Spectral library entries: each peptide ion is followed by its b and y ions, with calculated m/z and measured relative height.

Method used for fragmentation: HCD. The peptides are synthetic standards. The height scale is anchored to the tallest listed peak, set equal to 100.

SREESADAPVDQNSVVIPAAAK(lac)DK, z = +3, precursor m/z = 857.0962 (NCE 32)
pk 147.113 6 = y1, pk 262.140 6 = y2
pk 338.187 1 = y6^2, pk 373.183 1 = b3
pk 386.714 22 = y7^2, pk 388.164 1 = b7^2
pk 423.683 1 = b8^2, pk 443.256 4 = y8^2
pk 462.256 15 = y3, pk 472.209 4 = b9^2
pk 502.226 3 = b4, pk 521.744 6 = b10^2
pk 533.293 11 = y4, pk 589.258 5 = b5
pk 604.330 14 = y5, pk 643.286 6 = b12^2
pk 660.295 3 = b6, pk 675.367 4 = y6
pk 700.308 5 = b13^2, pk 743.824 20 = b14^2
pk 772.420 100 = y7, pk 775.322 27 = b7
pk 793.358 12 = b15^2, pk 842.892 1 = b16^2
pk 846.359 45 = b8, pk 862.465 2 = y16^2
pk 885.504 34 = y8, pk 984.572 42 = y9
pk 1042.480 25 = b10, pk 1083.641 8 = y10
pk 1157.507 10 = b11, pk 1170.673 8 = y11
pk 1284.716 1 = y12, pk 1285.566 10 = b12
pk 1399.608 1 = b13, pk 1486.641 3 = b14
pk 1684.777 1 = b16, pk 1797.861 1 = b17

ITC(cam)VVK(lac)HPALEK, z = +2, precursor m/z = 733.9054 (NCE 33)
pk 147.113 41 = y1, pk 215.139 23 = b2
pk 389.239 13 = y3, pk 460.277 19 = y4
pk 557.329 100 = y5, pk 694.388 44 = y6
pk 894.504 36 = y7, pk 993.573 65 = y8
pk 1092.641 39 = y9

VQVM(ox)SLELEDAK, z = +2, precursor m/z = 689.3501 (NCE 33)
pk 147.113 41 = y1, pk 218.150 6 = y2
pk 228.134 14 = b2, pk 327.203 9 = b3
pk 333.177 4 = y3, pk 462.219 100 = y4
pk 575.304 92 = y5, pk 704.346 57 = y6

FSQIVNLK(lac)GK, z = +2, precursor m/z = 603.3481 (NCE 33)
pk 147.113 15 = y1, pk 204.134 22 = y2
pk 235.108 12 = b2, pk 316.192 4 = y5^2
pk 363.166 23 = b3, pk 404.250 50 = y3
pk 476.250 6 = b4, pk 517.334 23 = y4
pk 631.377 52 = y5, pk 730.446 100 = y6
pk 843.530 57 = y7, pk 971.588 13 = y8
pk 1058.620 15 = y9

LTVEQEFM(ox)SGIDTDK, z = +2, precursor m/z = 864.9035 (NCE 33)
pk 147.113 47 = y1, pk 215.139 8 = b2
pk 262.140 100 = y2, pk 314.207 10 = b3
pk 443.250 11 = b4, pk 994.455 93 = b8
pk 1366.620 15 = b12